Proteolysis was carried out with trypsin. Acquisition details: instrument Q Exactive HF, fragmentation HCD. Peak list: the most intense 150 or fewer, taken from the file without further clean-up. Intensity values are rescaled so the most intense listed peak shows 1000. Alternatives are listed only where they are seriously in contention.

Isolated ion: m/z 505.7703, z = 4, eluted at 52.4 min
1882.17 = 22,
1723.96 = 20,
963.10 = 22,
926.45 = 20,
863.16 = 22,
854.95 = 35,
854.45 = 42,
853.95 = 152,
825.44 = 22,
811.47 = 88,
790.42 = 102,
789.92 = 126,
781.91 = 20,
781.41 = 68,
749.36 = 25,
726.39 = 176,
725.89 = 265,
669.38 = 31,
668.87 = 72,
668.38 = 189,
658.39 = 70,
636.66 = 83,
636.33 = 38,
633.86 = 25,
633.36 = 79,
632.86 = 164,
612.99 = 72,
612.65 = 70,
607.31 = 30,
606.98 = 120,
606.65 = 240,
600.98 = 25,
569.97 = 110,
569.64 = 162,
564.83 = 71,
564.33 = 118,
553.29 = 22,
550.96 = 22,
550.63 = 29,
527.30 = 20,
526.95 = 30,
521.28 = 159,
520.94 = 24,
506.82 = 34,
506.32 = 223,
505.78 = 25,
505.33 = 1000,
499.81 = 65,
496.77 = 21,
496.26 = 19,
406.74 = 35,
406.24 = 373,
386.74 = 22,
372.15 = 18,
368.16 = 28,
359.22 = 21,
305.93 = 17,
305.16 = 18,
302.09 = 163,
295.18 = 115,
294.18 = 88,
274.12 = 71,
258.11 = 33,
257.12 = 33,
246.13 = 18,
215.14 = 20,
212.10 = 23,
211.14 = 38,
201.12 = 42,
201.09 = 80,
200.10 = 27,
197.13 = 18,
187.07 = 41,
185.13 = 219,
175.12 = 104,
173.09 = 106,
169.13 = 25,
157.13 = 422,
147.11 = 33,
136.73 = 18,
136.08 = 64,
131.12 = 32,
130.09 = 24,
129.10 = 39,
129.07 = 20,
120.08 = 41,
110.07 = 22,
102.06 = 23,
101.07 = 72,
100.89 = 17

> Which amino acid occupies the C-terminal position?
The residue is arginine (R).

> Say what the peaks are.
y1 +R 175.12; y6 658.39; y9++ +AIR 499.81; y10++ +E 564.33; y11++ +H 632.86; y12++ +A 668.38; y13++ +D 725.89; y14++ +Q 789.92; y14+++ 526.95; y15++ +A 825.44; y15+++ 550.63; y16++ +G 853.95; y16+++ 569.64; y17+++ +E 612.65; y18+++ +A 636.33; b2 +LA 185.13; y14-NH3++ 781.41; a2 157.13; internal GA 129.07; internal AE-CO 173.09; internal EG 187.07; internal AQ 200.10; internal AE 201.09; internal GAQ 257.12; internal AEG 258.11; internal GAQD 372.15; Q immonium 101.07; E immonium 102.06; H immonium 110.07; y15+++ 13C 550.96; y10++ 13C 564.83; y16+++ 13C 569.97; y17+++ 13C 612.99; y11++ 13C 633.36; y11++ 13C2 633.86; y12++ 13C 668.87; y13++ 13C 726.39; y14-NH3++ 13C 781.91; y14++ 13C 790.42; y16++ 13C 854.45; y16++ 13C2 854.95

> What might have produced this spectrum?
1. LAEGAQDAHEAIRPSSVLR, probability 99%

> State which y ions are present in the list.
y1, y6, y9, y10, y11, y12, y13, y14, y15, y16, y17 and y18.